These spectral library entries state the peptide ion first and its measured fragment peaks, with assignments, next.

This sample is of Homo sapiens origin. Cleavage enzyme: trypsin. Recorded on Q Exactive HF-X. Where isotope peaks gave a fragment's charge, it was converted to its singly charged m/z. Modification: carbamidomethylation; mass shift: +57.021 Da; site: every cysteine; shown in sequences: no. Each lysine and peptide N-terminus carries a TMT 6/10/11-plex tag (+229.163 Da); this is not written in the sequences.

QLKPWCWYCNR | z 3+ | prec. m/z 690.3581
102.055, 0.079; 110.072, 0.103; 112.087, 0.052 (Imm-R-NH3); 115.087, 0.042; 120.081, 0.223; 133.043, 0.089 (Imm-C(cam));
136.076, 0.262 (Imm-Y); 155.126, 0.040; 156.124, 0.039; 158.093, 0.048 (y1-NH3); 159.092, 0.105 (Imm-W); 173.150, 0.081;
175.119, 0.245 (y1); 176.160, 0.049; 186.153, 0.063; 188.160, 0.073; 230.171, 1.000 (intact tag); 248.181, 0.083;
256.145, 0.040; 272.136, 0.061 (y2-NH3); 284.140, 0.068; 289.163, 0.041 (y2); 299.088, 0.054; 313.245, 0.041;
319.123, 0.039; 330.235, 0.133 (a1); 347.118, 0.048; 358.230, 0.341 (b1); 376.277, 0.176; 386.261, 0.063;
443.319, 0.042 (a2); 444.171, 0.078 (int(PWC)); 471.316, 0.186 (b2); 488.341, 0.073; 612.258, 0.053 (y4); 671.447, 0.074;
673.456, 0.045; 674.455, 0.070; 798.337, 0.069 (y5); 800.578, 0.152 (a3); 828.573, 0.312 (b3); 959.370, 0.063;
1045.683, 0.048; 1083.710, 0.116 (a5); 1111.706, 0.089 (b5); 1144.449, 0.038 (y7); 1180.727, 0.051; 1225.477, 0.057;
1241.501, 0.427 (y8); 1243.743, 0.125 (a6); 1271.738, 0.208 (b6); 1429.823, 0.109; 1443.641, 0.039; 1458.819, 0.082;
1556.724, 0.038; 1599.764, 0.060; 1712.847, 0.057; 1755.817, 0.102; 1758.831, 0.062; 1761.832, 0.048;
1896.926, 0.044; 1911.942, 0.137; 1913.946, 0.297; 2070.070, 0.402
ID confidence: confident, 99%

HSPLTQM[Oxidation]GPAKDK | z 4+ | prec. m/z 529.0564
101.071, 0.135 (Imm-Q); 102.055, 0.035; 110.072, 0.166 (Imm-H); 115.087, 0.031; 119.082, 0.056; 136.076, 0.048;
156.124, 0.042; 158.137, 0.035; 167.082, 0.057; 170.121, 0.052; 173.150, 0.107; 175.119, 0.114;
175.157, 0.051; 176.160, 0.064; 183.150, 0.092; 184.119, 0.033 (b1++); 186.153, 0.047; 188.160, 0.051;
195.077, 0.076; 212.103, 0.034 (int(TQ-H2O)); 212.629, 0.036; 214.366, 0.037; 214.477, 0.066; 218.630, 0.084 (b2-H2O++);
227.635, 0.083 (b2++); 230.114, 0.055 (int(TQ)); 230.171, 1.000 (intact tag); 247.159, 0.034; 248.181, 0.099; 294.182, 0.050;
313.244, 0.046; 339.235, 0.121 (a1); 367.230, 0.406 (b1); 376.277, 0.352 (y1); 414.291, 0.042; 424.252, 0.239;
426.267, 0.118 (a2); 436.251, 0.307 (b2-H2O); 454.262, 0.672 (b2); 473.294, 0.034 (y2-H2O); 491.304, 0.138 (y2); 505.310, 0.111;
521.305, 0.237; 523.321, 0.147 (a3); 533.305, 0.063 (b3-H2O); 551.315, 0.166 (b3); 636.405, 0.218 (a4); 664.399, 0.210 (b4);
729.427, 0.047; 747.437, 0.229 (b5-H2O); 764.463, 0.054; 848.563, 0.123 (y3); 859.526, 0.113; 916.550, 0.086;
918.556, 0.089; 919.599, 0.119 (y4); 999.585, 0.081; 1002.597, 0.036; 1016.653, 0.306 (y5); 1073.675, 0.433 (y6);
1083.657, 0.038; 1156.712, 0.249 (y7-CH4SO); 1220.707, 0.035 (y7); 1267.746, 0.080
ID confidence: confident, 99%

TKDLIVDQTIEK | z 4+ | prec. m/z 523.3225
101.071, 0.068 (Imm-Q); 102.055, 0.032 (Imm-E); 110.071, 0.116; 120.081, 0.064; 133.061, 0.033; 136.076, 0.046;
167.082, 0.032; 169.098, 0.017; 169.134, 0.021; 173.150, 0.021; 175.119, 0.050; 176.160, 0.019;
185.093, 0.019; 187.145, 0.059 (int(TI-CO)); 195.077, 0.018; 212.104, 0.029; 213.087, 0.019; 214.445, 0.041;
215.103, 0.032 (int(VD)); 215.140, 0.031 (int(TI)); 226.083, 0.019; 230.171, 0.332 (intact tag); 244.094, 0.028 (int(DQ)); 244.158, 0.037 (y2-H2O++);
248.181, 0.041; 310.104, 0.026; 327.131, 0.029; 376.277, 0.466 (y1); 401.754, 0.023; 430.287, 0.025;
447.314, 0.027; 458.299, 0.023; 463.308, 0.036; 487.309, 0.112 (y2-H2O); 489.361, 0.020; 505.319, 0.796 (y2);
558.346, 0.022; 597.325, 0.023; 618.404, 0.189 (y3); 688.476, 0.017 (b2); 697.409, 0.039; 719.453, 0.053 (y4);
731.520, 0.022; 759.421, 0.018; 803.505, 0.840 (b3); 824.552, 0.017; 852.547, 0.030; 872.547, 0.020;
888.592, 0.030 (a4); 916.588, 0.767 (b4); 1001.678, 0.238 (a5); 1029.673, 1.000 (b5); 1045.620, 0.036; 1045.740, 0.022;
1086.645, 0.078; 1100.747, 0.068 (a6); 1128.742, 0.329 (b6); 1145.771, 0.026; 1243.769, 0.869 (b7); 1260.796, 0.157;
1343.837, 0.048 (a8); 1371.828, 0.171 (b8); 1428.850, 0.023; 1454.865, 0.128 (b9-H2O)
ID confidence: probable, 90%
Alternative assignments: TKDLLVDQTIEK, unlikely, 10%

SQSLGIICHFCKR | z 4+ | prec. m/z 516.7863
104.053, 0.065; 110.071, 0.398 (Imm-H); 112.087, 0.040 (Imm-R-NH3); 120.081, 0.093 (Imm-F); 133.043, 0.048 (Imm-C(cam)); 143.118, 0.109;
166.061, 0.066; 173.150, 0.047; 175.119, 0.226 (y1); 188.160, 0.038; 207.124, 0.073; 230.171, 1.000 (intact tag);
235.119, 0.118; 248.181, 0.071; 285.135, 0.090 (int(HF)); 298.098, 0.081 (int(CH)); 313.244, 0.044; 317.203, 0.193 (b1);
330.271, 0.042; 334.230, 0.098; 345.198, 0.256; 376.276, 0.051; 386.261, 0.168; 402.219, 0.151;
417.267, 0.090 (a2); 445.262, 0.547 (b2); 471.350, 0.063; 488.771, 0.144 (y5++); 489.259, 0.151; 504.299, 0.239 (a3);
505.265, 0.113; 513.277, 0.143; 514.284, 0.208 (b3-H2O); 532.294, 0.707 (b3); 533.261, 0.285; 604.284, 0.042;
604.333, 0.086 (b9-H2O++); 617.383, 0.064 (a4); 632.329, 0.214; 645.378, 0.098 (b4); 675.381, 0.053 (y3-NH3); 702.401, 0.456 (b5);
745.412, 0.037; 762.439, 0.037; 787.488, 0.041 (a6); 815.484, 0.054 (b6); 839.478, 0.130 (y4); 959.511, 0.058 (y5-NH3);
961.545, 0.076; 1074.677, 0.110; 1093.531, 0.065; 1095.536, 0.066; 1098.603, 0.213; 1102.672, 0.378;
1119.541, 0.088 (y6-NH3); 1136.567, 0.664 (y6); 1158.642, 0.038; 1245.673, 0.160; 1249.652, 0.589 (y7); 1263.632, 0.195;
1363.734, 0.084; 1382.731, 0.067; 1420.760, 0.495; 1479.783, 0.126
ID confidence: confident, 99%

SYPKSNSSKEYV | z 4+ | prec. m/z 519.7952
102.055, 0.079 (Imm-E); 110.072, 0.185; 114.128, 0.151; 118.087, 0.044 (y1); 119.049, 0.039; 136.076, 0.506 (Imm-Y);
172.072, 0.043; 173.150, 0.051; 175.120, 0.086; 188.160, 0.036; 230.171, 1.000 (intact tag); 245.129, 0.078;
247.108, 0.044; 248.182, 0.036; 281.151, 0.063 (y2); 313.245, 0.061; 317.203, 0.094 (b1); 330.271, 0.073;
343.255, 0.038; 376.277, 0.158; 386.261, 0.088; 445.303, 0.041; 463.309, 0.068; 473.331, 0.128;
480.267, 0.169 (b2); 487.309, 0.082; 545.334, 0.053; 590.300, 0.054; 621.379, 0.035; 858.583, 0.068;
906.583, 0.062 (a4); 934.579, 0.268 (b4); 947.557, 0.211; 1004.602, 0.038; 1021.611, 0.107 (b5); 1032.650, 0.058;
1060.644, 0.075; 1075.690, 0.155; 1117.665, 0.099; 1135.654, 0.092 (b6); 1218.715, 0.092; 1246.708, 0.183;
1249.755, 0.087; 1401.837, 0.046; 1482.859, 0.056; 1510.856, 0.045; 1596.019, 0.041; 1611.904, 0.103;
1621.962, 0.070; 1638.981, 0.159 (a9); 1649.955, 0.052 (b9-NH3); 1666.978, 0.171 (b9); 1751.014, 0.060; 1765.117, 0.035;
1768.026, 0.352; 1797.023, 0.211; 1922.133, 0.068; 1932.092, 0.044; 2077.274, 0.197; 2224.433, 0.038;
2298.478, 0.127; 2438.584, 0.040; 2440.591, 0.064; 2453.595, 0.157
ID confidence: confident, 99%